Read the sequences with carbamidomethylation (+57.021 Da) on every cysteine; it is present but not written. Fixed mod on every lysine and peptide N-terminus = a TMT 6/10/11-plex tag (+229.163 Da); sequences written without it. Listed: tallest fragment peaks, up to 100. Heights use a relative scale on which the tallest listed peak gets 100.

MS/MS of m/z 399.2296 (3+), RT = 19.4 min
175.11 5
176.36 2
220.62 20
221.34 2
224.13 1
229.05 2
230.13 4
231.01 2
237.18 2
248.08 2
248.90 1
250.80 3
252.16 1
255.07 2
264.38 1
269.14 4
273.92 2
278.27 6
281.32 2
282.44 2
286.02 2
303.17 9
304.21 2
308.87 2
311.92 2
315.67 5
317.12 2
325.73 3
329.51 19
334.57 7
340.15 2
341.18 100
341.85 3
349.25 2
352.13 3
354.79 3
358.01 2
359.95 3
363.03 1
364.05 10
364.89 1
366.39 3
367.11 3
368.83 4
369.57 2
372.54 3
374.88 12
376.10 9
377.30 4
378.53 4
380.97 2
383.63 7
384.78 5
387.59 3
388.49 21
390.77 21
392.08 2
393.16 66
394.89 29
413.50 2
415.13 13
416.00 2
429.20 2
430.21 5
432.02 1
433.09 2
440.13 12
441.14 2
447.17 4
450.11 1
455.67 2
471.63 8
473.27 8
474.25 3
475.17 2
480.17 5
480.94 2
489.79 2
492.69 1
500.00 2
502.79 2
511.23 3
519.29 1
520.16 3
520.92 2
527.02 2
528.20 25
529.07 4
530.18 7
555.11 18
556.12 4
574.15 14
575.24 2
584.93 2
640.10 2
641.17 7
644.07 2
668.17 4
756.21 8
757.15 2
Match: QGLLDHQR
Estimated confidence: near certain
Alternative assignments: -
Modifications: only the fixed ones
Molecular formula: C48[13C]4H87N16[15N]O15
Share of listed intensity explained: 31%
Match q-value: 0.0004
Species: Mus musculus
Stretches of unproven order: Q1-G2, Q7-R8
Identified fragments: {"393.16": "prec-H2O^3+", "528.20": "b3", "220.62": "y3^2+", "555.11": "y4", "415.13": "b2", "440.13": "y3", "303.17": "y2", "756.21": "b5", "334.57": "y5^2+", "668.17": "y5", "447.17": "b6^2+", "529.07": "b3 isotope", "556.12": "y4 isotope", "757.15": "b5 isotope", "416.00": "b2 isotope", "441.14": "y3 isotope"}

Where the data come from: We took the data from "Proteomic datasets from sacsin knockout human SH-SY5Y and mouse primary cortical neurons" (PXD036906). The sample under study is from Mus musculus. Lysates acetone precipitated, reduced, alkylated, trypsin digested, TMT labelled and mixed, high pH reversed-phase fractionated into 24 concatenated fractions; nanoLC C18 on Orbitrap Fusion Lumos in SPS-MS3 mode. The protease used was trypsin. Ion dissociation was performed by CID. Fragment tolerance: 0.5 m/z.